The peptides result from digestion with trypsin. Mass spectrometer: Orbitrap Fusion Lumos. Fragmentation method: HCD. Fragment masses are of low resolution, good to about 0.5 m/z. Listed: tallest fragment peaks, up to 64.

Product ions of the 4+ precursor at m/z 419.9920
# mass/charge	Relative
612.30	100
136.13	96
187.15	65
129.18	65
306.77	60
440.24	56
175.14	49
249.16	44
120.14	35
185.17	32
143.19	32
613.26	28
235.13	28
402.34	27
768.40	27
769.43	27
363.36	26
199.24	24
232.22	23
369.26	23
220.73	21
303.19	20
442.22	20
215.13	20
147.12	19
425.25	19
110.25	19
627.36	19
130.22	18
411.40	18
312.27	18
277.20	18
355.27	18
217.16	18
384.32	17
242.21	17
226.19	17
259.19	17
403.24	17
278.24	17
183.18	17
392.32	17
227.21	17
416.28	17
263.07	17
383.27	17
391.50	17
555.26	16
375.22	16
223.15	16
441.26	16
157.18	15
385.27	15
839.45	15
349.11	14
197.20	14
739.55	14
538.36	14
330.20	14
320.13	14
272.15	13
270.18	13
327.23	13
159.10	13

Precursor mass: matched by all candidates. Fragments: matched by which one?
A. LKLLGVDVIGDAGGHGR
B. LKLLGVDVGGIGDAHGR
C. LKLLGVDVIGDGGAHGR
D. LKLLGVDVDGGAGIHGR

B fits best. The matched b and y ions number 16 for A, 21 for B, 19 for C and 15 for D.

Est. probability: 99%
Ions assigned: 175.14 = y1, 232.22 = y2, 369.26 = y3, 185.17 = y3++, 440.24 = y4, 555.26 = y5, 612.30 = y6, 306.77 = y6++, 363.36 = y7++, 839.45 = y9, 242.21 = b2, 355.27 = b3, 739.55 = b7, 215.13 = y2-NH3, 441.26 = y4 isotope, 613.26 = y6 isotope